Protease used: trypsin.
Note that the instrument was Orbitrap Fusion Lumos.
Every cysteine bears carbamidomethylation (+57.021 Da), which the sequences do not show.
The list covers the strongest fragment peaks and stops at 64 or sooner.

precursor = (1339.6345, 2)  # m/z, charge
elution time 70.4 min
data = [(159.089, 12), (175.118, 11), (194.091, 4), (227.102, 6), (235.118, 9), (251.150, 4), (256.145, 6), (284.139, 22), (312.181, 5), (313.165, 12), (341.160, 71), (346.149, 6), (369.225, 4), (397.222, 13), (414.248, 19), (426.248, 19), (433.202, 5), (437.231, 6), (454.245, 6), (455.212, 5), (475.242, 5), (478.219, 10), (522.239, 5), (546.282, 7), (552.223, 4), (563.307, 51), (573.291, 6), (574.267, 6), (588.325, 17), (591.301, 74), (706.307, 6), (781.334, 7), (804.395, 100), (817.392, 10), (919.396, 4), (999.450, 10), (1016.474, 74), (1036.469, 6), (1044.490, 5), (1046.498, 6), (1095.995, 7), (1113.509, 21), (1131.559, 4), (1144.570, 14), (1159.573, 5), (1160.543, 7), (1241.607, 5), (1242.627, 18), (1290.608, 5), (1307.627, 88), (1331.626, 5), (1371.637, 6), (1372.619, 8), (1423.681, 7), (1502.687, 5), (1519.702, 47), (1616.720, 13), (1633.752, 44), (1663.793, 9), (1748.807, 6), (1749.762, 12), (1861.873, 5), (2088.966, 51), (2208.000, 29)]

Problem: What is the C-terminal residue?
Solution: R, arginine.

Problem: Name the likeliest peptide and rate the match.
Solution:
#1 GPWIHPEIDNPDYKPDSELYHR, near certain

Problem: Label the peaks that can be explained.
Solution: 175.118 -> y1, 312.181 -> y2, 475.242 -> y3, 588.325 -> y4, 804.395 -> y6, 1016.474 -> y8, 1144.570 -> y9, 1307.627 -> y10, 1519.702 -> y12, 1633.752 -> y13, 1748.807 -> y14, 1861.873 -> y15, 1044.490 -> y17^2, 341.160 -> b3, 454.245 -> b4, 591.301 -> b5, 817.392 -> b7, 1159.573 -> b10, 1371.637 -> b12, 999.450 -> y8-NH3, 1290.608 -> y10-NH3, 1502.687 -> y12-NH3, 1616.720 -> y13-NH3, 2208.000 -> y18-NH3, 1160.543 -> y19-H2O^2, 573.291 -> b5-H2O, 313.165 -> a3, 426.248 -> a4, 563.307 -> a5, 1131.559 -> a10, 227.102 -> int(PE), 235.118 -> int(HP), 251.150 -> int(IH), 256.145 -> int(PW-CO), 284.139 -> int(PW), 397.222 -> int(PWI), 437.231 -> int(WIH), 455.212 -> int(PEID), 159.089 -> imm. W

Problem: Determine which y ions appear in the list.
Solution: y1, y2, y3, y4, y6, y8, y9, y10, y12, y13, y14, y15 and y17.

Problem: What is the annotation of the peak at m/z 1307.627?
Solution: The ion y10 gives the peak at m/z 1307.627; it corresponds to the last 10 residues (YKPDSELYHR), charge 1+.